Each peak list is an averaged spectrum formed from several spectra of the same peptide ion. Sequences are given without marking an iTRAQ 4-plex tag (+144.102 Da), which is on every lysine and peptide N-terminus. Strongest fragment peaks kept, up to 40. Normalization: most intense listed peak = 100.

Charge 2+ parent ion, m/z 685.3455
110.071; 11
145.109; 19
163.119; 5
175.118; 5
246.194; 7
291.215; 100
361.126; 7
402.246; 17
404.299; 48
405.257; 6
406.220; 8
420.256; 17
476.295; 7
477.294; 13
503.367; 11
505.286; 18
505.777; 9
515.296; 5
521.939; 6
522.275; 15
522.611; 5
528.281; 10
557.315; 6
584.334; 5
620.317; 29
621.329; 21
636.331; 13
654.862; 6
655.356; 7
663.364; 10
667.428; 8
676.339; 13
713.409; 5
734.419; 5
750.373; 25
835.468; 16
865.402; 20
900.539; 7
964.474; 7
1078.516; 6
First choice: FNVDNSEEK
Confidence: almost certain
Other possibilities: none found
Formula: C53[13C]6H92N14[15N]2O21
Residues whose order the peaks leave open: S6-E7
Peak annotations: cleaved tag at 145.109, y1 at 291.215, y2-H2O at 402.246, b2 at 406.220, y2 at 420.256, a3 at 477.294, b3 at 505.286, b4 at 620.317, b4 M+1 at 621.329, y4 at 636.331, parent-H2O++ at 676.339, y5 at 750.373, y6 at 865.402, y7 at 964.474, y8 at 1078.516

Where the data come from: Material from Plasmodium falciparum was analysed. For these spectra the fragmentation method was HCD.